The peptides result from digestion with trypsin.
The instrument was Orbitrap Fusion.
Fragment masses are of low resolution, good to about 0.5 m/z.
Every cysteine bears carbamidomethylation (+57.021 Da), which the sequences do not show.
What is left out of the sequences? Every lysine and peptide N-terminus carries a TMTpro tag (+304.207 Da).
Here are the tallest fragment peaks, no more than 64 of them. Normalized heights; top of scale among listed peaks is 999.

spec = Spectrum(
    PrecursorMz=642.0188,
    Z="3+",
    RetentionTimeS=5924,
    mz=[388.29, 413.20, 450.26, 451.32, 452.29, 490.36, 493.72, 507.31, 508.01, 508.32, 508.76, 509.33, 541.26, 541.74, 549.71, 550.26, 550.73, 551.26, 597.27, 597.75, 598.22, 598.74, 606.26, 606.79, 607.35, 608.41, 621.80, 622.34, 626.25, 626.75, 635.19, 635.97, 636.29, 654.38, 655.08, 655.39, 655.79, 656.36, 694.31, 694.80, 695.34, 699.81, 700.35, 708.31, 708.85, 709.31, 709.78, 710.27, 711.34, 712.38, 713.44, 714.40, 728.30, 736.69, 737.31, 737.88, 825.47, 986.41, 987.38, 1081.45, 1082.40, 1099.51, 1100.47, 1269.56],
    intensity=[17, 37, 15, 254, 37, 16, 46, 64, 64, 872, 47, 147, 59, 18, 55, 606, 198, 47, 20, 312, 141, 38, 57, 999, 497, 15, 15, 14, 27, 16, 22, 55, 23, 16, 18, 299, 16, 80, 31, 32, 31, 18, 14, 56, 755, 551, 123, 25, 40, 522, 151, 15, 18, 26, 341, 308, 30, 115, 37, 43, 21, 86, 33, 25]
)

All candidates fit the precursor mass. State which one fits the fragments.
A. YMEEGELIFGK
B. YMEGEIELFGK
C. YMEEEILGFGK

C fits best.

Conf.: 0.99
Fragment ions:
  451.32 y1
  508.32 y2
  655.39 y3
  712.38 y4
  825.47 y5
  413.20 y5++
  728.30 b3
  986.41 b5
  493.72 b5++
  1099.51 b6
  550.26 b6++
  606.79 b7++
  1269.56 b8
  708.85 b9++
  737.31 b10++
  694.31 y4-H2O
  541.26 b6-H2O++
  597.75 b7-H2O++
  626.25 b8-H2O++
  452.29 y1 isotope
  713.44 y4 isotope
  987.38 b5 isotope
  1100.47 b6 isotope